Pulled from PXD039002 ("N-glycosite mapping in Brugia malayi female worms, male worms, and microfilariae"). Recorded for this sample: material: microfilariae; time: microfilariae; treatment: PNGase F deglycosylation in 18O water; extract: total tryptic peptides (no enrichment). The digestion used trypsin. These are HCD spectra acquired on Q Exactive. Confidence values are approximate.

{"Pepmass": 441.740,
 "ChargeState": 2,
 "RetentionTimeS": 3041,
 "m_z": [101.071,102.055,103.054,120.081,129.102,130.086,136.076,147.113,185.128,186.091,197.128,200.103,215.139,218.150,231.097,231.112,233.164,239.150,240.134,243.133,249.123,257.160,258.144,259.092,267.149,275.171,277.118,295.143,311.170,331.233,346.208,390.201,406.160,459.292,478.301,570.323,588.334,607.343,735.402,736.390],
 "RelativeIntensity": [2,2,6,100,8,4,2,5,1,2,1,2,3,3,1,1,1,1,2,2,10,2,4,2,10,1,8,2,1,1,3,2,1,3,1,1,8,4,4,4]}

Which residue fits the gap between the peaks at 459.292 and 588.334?
For a gap of 129.042, the match is glutamate (E), with residue mass 129.043.

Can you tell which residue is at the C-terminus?
Lysine, written K.

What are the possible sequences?
FFELAQK
Estimated confidence: 0.99

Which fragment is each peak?
immonium Q (101.071), immonium E (102.055), immonium F (120.081), y1-H2O (129.102), y1-NH3 (130.086), y1 (147.113), int. LA (185.128), int. AQ (200.103), int. EL-CO (215.139), int. EL (243.133), y2-H2O (257.160), y2-NH3 (258.144), a2 (267.149), y2 (275.171), b2 (295.143), y3 (346.208), int. FEL (390.201), y4 (459.292), y5-H2O (570.323), y5 (588.334), y6 (735.402)
Probably co-isolated: FEEFLAK (2+, m/z 442.23): y2 (218.150), b2 (277.118), y3 (331.233), b3 (406.160), y4 (478.301), y5 (607.343), y6 (736.390)